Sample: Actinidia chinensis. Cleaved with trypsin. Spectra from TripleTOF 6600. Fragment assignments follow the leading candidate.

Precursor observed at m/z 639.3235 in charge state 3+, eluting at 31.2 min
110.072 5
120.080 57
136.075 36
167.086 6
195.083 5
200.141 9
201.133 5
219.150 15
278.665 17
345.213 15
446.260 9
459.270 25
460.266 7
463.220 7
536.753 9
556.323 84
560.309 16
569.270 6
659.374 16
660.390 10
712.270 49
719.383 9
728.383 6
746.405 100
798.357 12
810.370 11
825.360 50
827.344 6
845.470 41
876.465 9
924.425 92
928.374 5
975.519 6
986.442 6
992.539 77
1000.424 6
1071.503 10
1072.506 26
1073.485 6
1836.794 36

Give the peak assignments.
y3 = 345.213; y4 = 446.260; y5 = 560.309; y6 = 659.374; y7 = 746.405; y8 = 845.470; y9 = 992.539; b6 = 712.270; b7 = 825.360; b8 = 924.425; b9 = 1071.503; y7-H2O = 728.383; y9-NH3 = 975.519; Imm-H = 110.072; Imm-F = 120.080

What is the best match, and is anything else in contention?
HVC(cam)EADIVFVSVNTPTK
Estimated confidence: confident